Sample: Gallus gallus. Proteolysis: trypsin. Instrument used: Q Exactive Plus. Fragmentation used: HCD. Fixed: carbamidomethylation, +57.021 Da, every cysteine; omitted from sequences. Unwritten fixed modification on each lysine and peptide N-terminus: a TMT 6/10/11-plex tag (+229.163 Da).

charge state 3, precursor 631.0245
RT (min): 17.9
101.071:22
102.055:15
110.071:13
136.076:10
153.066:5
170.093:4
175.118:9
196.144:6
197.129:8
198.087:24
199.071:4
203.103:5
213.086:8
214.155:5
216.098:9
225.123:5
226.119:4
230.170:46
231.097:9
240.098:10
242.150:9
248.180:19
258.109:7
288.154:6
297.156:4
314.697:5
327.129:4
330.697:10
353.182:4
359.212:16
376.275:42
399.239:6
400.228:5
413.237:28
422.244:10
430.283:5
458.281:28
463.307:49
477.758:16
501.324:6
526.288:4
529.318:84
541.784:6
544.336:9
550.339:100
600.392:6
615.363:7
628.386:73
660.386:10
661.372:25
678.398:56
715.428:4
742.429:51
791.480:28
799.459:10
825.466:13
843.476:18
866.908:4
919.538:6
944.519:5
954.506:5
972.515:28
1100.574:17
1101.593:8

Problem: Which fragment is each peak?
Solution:
376.28	y1
463.31	y2
550.34	y3
678.40	y4
791.48	y5
919.54	y6
359.21	b1
458.28	b2
529.32	b3
628.39	b4
742.43	b5
843.48	b6
972.52	b7
1100.57	b8
660.39	y4-H2O
661.37	y4-NH3
330.70	y4-H2O++
825.47	b6-H2O
954.51	b7-H2O
430.28	a2
501.32	a3
600.39	a4
944.52	a7
198.09	int NT-H2O
203.10	int TE-CO
213.09	int TE-H2O
214.16	int QL-CO
216.10	int NT
231.10	int TE
240.10	int EQ-H2O
242.15	int QL
258.11	int EQ
101.07	imm Q
102.06	imm E
230.17	tag ion

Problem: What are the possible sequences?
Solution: EVAVNTEQLQSSK
Estimated confidence: confident

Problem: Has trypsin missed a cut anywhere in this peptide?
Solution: None present.

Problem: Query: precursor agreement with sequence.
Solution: The calculated m/z comes out at 631.0227, for an error of +2.8 ppm.

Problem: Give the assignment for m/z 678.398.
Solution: m/z 678.398 is y4: the last 4 residues (QSSK), charge 1+.

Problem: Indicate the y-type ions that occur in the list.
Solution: y1, y2, y3, y4, y5 and y6.